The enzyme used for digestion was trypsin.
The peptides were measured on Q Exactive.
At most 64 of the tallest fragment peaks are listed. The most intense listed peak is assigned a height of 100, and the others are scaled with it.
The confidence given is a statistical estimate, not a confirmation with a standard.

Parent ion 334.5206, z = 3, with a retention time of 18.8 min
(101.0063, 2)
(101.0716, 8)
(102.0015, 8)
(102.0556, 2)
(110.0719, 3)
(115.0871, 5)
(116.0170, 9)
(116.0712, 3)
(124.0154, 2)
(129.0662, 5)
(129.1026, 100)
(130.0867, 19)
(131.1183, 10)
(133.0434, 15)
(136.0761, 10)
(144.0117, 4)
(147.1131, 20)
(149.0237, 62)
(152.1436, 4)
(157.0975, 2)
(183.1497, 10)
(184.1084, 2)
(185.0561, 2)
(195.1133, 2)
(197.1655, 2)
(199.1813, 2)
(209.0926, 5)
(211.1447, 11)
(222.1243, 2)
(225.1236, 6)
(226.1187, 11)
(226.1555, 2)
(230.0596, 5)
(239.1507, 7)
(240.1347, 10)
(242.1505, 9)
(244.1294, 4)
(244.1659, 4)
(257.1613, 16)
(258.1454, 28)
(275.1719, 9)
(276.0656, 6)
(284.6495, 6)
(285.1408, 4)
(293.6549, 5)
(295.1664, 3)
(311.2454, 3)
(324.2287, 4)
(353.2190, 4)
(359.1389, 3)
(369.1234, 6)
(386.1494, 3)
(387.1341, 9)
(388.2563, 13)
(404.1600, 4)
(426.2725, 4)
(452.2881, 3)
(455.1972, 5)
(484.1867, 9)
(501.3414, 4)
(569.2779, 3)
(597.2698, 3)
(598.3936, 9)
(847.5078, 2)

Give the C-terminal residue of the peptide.
It is lysine (K).

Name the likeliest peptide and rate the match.
C(cam)DKPLLQK
ID confidence: 99%

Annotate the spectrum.
147.11 = y1; 275.17 = y2; 388.26 = y3; 501.34 = y4; 598.39 = y5; 276.07 = b2; 404.16 = b3; 129.10 = y1-H2O; 130.09 = y1-NH3; 257.16 = y2-H2O; 258.15 = y2-NH3; 386.15 = b3-H2O; 387.13 = b3-NH3; 484.19 = b4-NH3; 597.27 = b5-NH3; 133.04 = a1; 324.23 = int(PLL); 452.29 = int(PLLQ); 101.07 = immonium Q

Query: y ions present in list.
y1, y2, y3, y4 and y5.

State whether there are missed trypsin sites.
None were missed.

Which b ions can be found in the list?
b2 and b3.

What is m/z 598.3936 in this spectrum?
Ion y5 is the peak at m/z 598.3936: the last 5 residues (PLLQK), charge 1+.